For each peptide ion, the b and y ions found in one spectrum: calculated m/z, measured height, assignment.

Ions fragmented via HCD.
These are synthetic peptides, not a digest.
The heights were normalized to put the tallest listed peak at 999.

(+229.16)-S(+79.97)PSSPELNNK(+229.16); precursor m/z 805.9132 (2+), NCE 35
* 376.2757 / 300 (y1+)
* 397.1686 / 999 (b1+)
* 472.2741 / 80 (y6++)
* 490.3187 / 220 (y2+)
* 515.7902 / 30 (y7++)
* 604.3616 / 290 (y3+)
* 607.8326 / 50 (y9++)
* 668.2854 / 20 (b4+)
* 717.4457 / 250 (y4+)
* 846.4882 / 40 (y5+)
* 894.3807 / 30 (b6+)
* 943.5410 / 589 (y6+)
* 1007.4648 / 20 (b7+)
* 1030.5730 / 170 (y7+)
* 1117.6051 / 60 (y8+)
* 1214.6578 / 709 (y9+)

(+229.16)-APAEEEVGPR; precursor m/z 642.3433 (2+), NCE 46
* 175.1190 / 340 (y1+)
* 272.1717 / 230 (y2+)
* 301.2073 / 999 (b1+)
* 329.1932 / 320 (y3+)
* 398.2601 / 80 (b2+)
* 428.2616 / 769 (y4+)
* 469.2972 / 280 (b3+)
* 557.3042 / 300 (y5+)
* 598.3398 / 480 (b4+)
* 686.3468 / 300 (y6+)
* 727.3824 / 500 (b5+)
* 815.3893 / 90 (y7+)
* 856.4250 / 370 (b6+)
* 886.4265 / 150 (y8+)
* 955.4934 / 40 (b7+)
* 983.4792 / 460 (y9+)
* 1012.5148 / 30 (b8+)

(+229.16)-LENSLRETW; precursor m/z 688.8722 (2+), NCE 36
* 205.0972 / 375 (y1+)
* 306.1448 / 312 (y2+)
* 343.2543 / 375 (b1+)
* 471.7821 / 375 (b6++)
* 472.2969 / 624 (b2+)
* 536.3034 / 187 (b7++)
* 586.3398 / 437 (b3+)
* 586.8273 / 187 (b8++)
* 591.2885 / 125 (y4+)
* 673.3718 / 999 (b4+)
* 704.3726 / 125 (y5+)
* 786.4559 / 500 (b5+)
* 791.4046 / 187 (y6+)
* 905.4476 / 500 (y7+)
* 1034.4901 / 687 (y8+)

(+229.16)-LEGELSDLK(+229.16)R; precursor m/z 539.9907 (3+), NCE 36
* 175.1190 / 274 (y1+)
* 266.6920 / 22 (y2++)
* 323.2341 / 999 (y3++)
* 343.2543 / 121 (b1+)
* 380.7476 / 44 (y4++)
* 424.2636 / 33 (y5++)
* 472.2969 / 176 (b2+)
* 480.8056 / 384 (y6++)
* 529.3184 / 121 (b3+)
* 545.3269 / 22 (y7++)
* 573.8376 / 230 (y8++)
* 638.3589 / 285 (y9++)
* 645.4609 / 55 (y3+)
* 658.3609 / 615 (b4+)
* 722.4266 / 384 (b9++)
* 760.4879 / 11 (y4+)
* 771.4450 / 132 (b5+)
* 847.5199 / 44 (y5+)
* 858.4770 / 55 (b6+)
* 960.6039 / 22 (y6+)
* 973.5040 / 472 (b7+)
* 1086.5880 / 22 (b8+)
* 1089.6465 / 11 (y7+)
* 1146.6680 / 33 (y8+)
* 1275.7106 / 33 (y9+)

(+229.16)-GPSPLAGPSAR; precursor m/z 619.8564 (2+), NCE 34
* 175.1190 / 859 (y1+)
* 246.1561 / 90 (y2+)
* 287.1917 / 999 (b1+)
* 384.2444 / 60 (b2+)
* 384.7218 / 50 (y8++)
* 430.2408 / 120 (y4+)
* 471.2765 / 450 (b3+)
* 476.7642 / 40 (y10++)
* 487.2623 / 220 (y5+)
* 558.2994 / 220 (y6+)
* 671.3835 / 40 (y7+)
* 681.4133 / 559 (b5+)
* 752.4504 / 779 (b6+)
* 768.4363 / 380 (y8+)
* 809.4719 / 609 (b7+)
* 855.4683 / 70 (y9+)
* 952.5211 / 509 (y10+)
* 993.5566 / 120 (b9+)
* 1064.5938 / 180 (b10+)

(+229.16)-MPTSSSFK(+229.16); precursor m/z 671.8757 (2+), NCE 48
* 361.2107 / 999 (b1+)
* 376.2757 / 639 (y1+)
* 458.2635 / 50 (b2+)
* 523.3442 / 360 (y2+)
* 559.3112 / 70 (b3+)
* 610.3762 / 230 (y3+)
* 646.3431 / 60 (b4+)
* 697.4082 / 150 (y4+)
* 733.3752 / 50 (b5+)
* 784.4402 / 190 (y5+)
* 820.4072 / 30 (b6+)
* 885.4879 / 100 (y6+)
* 982.5406 / 240 (y7+)

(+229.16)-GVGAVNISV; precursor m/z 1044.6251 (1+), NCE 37
* 205.1183 / 10 (y2+)
* 287.1917 / 290 (b1+)
* 386.2601 / 290 (b2+)
* 443.2816 / 529 (b3+)
* 514.3187 / 999 (b4+)
* 613.3871 / 420 (b5+)
* 727.4300 / 789 (b6+)
* 840.5141 / 110 (b7+)
* 927.5461 / 40 (b8+)

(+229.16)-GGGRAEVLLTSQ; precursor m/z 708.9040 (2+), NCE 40
* 147.0764 / 771 (y1+)
* 234.1084 / 597 (y2+)
* 287.1917 / 54 (b1+)
* 335.1561 / 43 (y3+)
* 344.2131 / 76 (b2+)
* 379.2113 / 966 (b6++)
* 401.2346 / 33 (b3+)
* 428.7455 / 510 (b7++)
* 485.2876 / 999 (b8++)
* 541.8296 / 608 (b9++)
* 557.3357 / 87 (b4+)
* 592.3535 / 239 (b10++)
* 635.8694 / 130 (b11++)
* 757.4154 / 228 (b6+)
* 856.4838 / 228 (b7+)
* 969.5679 / 337 (b8+)
* 1082.6520 / 185 (b9+)
* 1130.6165 / 87 (y11+)

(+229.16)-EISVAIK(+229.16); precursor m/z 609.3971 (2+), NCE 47
* 359.2128 / 999 (b1+)
* 376.2757 / 470 (y1+)
* 472.2969 / 330 (b2+)
* 489.3598 / 190 (y2+)
* 559.3289 / 569 (b3+)
* 560.3969 / 210 (y3+)
* 658.3973 / 250 (b4+)
* 659.4653 / 40 (y4+)
* 729.4344 / 210 (b5+)
* 746.4974 / 70 (y5+)
* 842.5185 / 30 (b6+)
* 859.5814 / 30 (y6+)